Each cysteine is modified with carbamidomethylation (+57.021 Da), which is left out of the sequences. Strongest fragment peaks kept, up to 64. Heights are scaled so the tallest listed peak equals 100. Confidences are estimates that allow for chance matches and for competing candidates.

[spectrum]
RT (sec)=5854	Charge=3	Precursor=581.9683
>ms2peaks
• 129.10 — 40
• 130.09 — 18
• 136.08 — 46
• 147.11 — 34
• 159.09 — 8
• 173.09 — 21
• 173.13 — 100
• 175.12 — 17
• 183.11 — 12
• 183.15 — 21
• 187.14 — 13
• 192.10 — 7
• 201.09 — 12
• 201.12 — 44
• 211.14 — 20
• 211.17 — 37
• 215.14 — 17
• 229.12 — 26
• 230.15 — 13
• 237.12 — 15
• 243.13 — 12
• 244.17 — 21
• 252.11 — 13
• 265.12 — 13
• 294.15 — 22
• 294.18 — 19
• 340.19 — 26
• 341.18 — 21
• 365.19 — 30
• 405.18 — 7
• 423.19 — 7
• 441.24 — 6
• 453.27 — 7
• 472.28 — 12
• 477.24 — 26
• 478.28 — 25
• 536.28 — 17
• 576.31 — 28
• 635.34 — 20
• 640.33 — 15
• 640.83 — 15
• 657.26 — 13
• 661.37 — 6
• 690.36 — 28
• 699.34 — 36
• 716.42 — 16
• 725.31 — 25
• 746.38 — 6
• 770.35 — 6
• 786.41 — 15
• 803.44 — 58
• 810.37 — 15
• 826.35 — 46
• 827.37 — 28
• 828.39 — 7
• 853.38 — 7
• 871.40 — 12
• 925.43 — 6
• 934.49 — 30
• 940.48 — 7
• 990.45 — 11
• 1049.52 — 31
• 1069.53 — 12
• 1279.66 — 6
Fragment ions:
* 129.10 = y1-18
* 130.09 = y1-17
* 136.08 = imm(Y)
* 147.11 = y1
* 173.13 = a2
* 183.11 = b2-18
* 201.12 = b2
* 230.15 = y2-64
* 294.15 = y2
* 340.19 = internal-PLE
* 405.18 = y3-18
* 423.19 = y3
* 441.24 = internal-TPLE
* 453.27 = internal-PLEL
* 472.28 = y4-64
* 536.28 = y4
* 635.34 = y5-64
* 640.33 = y10^2
* 640.83 = y10^2+i
* 699.34 = y5
* 810.37 = y6-17
* 940.48 = y7
* 1069.53 = y8
* 1279.66 = y10
Matches:
1) SIYTPLELQYIEM[Oxidation]K, 99%
PTMs: oxidation on M13
Explained intensity: 41%
Bonds covered: 9 of 13
From protein: DNA mismatch repair protein Msh3 (MSH3, P20585)
Position in protein: 227-240
Species: Homo sapiens
Precursor neutral mass: 1742.883 Da
Residues whose order the peaks leave open: S1-I2, Y3-T4, P5-L6, L8-Q9

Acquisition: Material from Homo sapiens was analysed. Sample conditions: treatment: SP1 motif DNA; method: label-free. The protease here was trypsin. Fragmentation | HCD.